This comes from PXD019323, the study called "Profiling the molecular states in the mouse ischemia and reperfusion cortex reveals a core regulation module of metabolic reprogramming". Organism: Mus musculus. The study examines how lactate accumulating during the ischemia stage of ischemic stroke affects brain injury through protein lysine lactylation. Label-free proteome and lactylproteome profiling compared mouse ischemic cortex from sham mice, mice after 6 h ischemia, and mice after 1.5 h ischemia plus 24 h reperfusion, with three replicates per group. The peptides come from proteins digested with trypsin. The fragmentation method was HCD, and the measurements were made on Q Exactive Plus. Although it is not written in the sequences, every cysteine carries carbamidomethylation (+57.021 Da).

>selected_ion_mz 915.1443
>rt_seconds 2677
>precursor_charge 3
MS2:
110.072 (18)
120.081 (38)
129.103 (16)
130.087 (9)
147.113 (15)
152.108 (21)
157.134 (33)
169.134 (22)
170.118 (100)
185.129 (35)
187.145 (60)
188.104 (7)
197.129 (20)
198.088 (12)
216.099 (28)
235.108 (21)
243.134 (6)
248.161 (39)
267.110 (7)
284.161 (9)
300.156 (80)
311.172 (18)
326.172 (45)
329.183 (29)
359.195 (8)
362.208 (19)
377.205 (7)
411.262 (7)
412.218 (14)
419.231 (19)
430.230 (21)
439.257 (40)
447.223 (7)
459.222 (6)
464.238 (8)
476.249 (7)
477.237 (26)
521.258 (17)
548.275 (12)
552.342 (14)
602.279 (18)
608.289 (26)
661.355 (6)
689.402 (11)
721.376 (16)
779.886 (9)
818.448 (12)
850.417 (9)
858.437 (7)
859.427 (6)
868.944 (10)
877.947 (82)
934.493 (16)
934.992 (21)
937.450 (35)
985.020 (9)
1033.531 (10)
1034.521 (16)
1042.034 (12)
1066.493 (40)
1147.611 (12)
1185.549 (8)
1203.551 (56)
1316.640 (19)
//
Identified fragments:
147.113 → y1
248.161 → y2
377.205 → y3
464.238 → y4
521.258 → y5
608.289 → y6
721.376 → y7
850.417 → y8
937.450 → y9
1066.493 → y10
1203.551 → y11
602.279 → y11^2
1316.640 → y12
779.886 → y14^2
877.947 → y16^2
934.493 → y17^2
985.020 → y18^2
1042.034 → y19^2
185.129 → b2
300.156 → b3
447.223 → b4
661.355 → b5
129.103 → y1-H2O
130.087 → y1-NH3
359.195 → y3-H2O
1185.549 → y11-H2O
868.944 → y16-H2O^2
1033.531 → y19-NH3^2
858.437 → b7-H2O
859.427 → b7-NH3
157.134 → a2
419.231 → a4
169.134 → PV-CO internal
188.104 → NT-CO internal
197.129 → PV internal
198.088 → NT-H2O internal
216.099 → NT internal
243.134 → EL internal
267.110 → HE internal
326.172 → PVE internal
329.183 → K[hydroxyisobutyryl]N internal
362.208 → FK[hydroxyisobutyryl] internal
411.262 → TLPV internal
412.218 → K[hydroxyisobutyryl]NT-H2O internal
430.230 → K[hydroxyisobutyryl]NT internal
439.257 → LPVE internal
476.249 → FK[hydroxyisobutyryl]N internal
477.237 → DFK[hydroxyisobutyryl] internal
548.275 → ADFK[hydroxyisobutyryl] internal
552.342 → PVELL internal
689.402 → PVELLH internal
110.072 → imm H
120.081 → imm F
934.992 → y17^2+i
Sequence: IADFK[hydroxyisobutyryl]NTLPVELLHESELSGSETK
Certainty: very likely
Close rivals: none close
Modified residues: hydroxyisobutyrylation on K5
Elemental formula: C121H195N29O43
Bond coverage: 20 of 23
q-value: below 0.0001
Protein: Reticulon-3 (Rtn3, Q9ES97)
Organism: Mus musculus
Neutral mass: 2742.411 Da